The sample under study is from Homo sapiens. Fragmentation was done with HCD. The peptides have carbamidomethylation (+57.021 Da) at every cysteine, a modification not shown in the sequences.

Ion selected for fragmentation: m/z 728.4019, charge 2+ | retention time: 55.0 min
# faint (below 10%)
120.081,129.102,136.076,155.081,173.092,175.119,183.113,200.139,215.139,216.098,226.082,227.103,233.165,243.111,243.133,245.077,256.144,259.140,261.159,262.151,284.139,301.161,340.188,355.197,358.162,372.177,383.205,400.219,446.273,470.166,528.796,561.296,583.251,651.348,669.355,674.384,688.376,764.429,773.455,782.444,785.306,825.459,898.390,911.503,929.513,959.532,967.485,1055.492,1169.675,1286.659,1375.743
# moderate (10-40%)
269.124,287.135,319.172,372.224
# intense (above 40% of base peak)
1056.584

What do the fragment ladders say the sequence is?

Precursor record: m/z 728.4019 | charge 2+ | neutral mass 1454.789 Da.

We read the y series from the C-terminus, starting from water plus a proton (19.018):
y1 175.119: +156.101 = R
y ion 446.273: +271.154 = a gap that this step does not resolve
y ion 561.296: +115.023 = D
y ion 674.384: +113.088 = L/I
y ion 773.455: +99.071 = V
y ion 959.532: +186.077 = W
y ion 1056.584: +97.052 = P
y ion 1169.675: +113.091 = L/I
Difference between MH+ and the last y ion: 286.12 = a gap that this step does not resolve

b ions read from the N-terminal end; the starting point is a proton (1.007):
b2 173.092: +172.085 = a gap, perhaps A + T
b3 287.135: +114.043 = N
b4 400.219: +113.084 = L/I

Together the steps give [gap 172.085]NLPWVLD[gap 271.154]R, with each open stretch written as its mass. L stands for leucine or isoleucine, which have the same mass.

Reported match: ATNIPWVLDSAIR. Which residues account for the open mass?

172.085: AT, 172.085 by calculation
271.154: SAI, 271.153 by calculation
Peptide mass: 1454.788 Da (calculated).

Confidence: 0.99
Annotation: b2-H2O = 155.081, b2 = 173.092, y1 = 175.119, internal TN = 216.098, internal PW-CO = 256.144, a3 = 259.140, b3-H2O = 269.124, internal PW = 284.139, b3 = 287.135, a4 = 372.224, internal PWV = 383.205, b4 = 400.219, y4 = 446.273, y9²⁺ = 528.796, y5 = 561.296, y6 = 674.384, y7 = 773.455, y8 = 959.532, y9 = 1056.584, y10 = 1169.675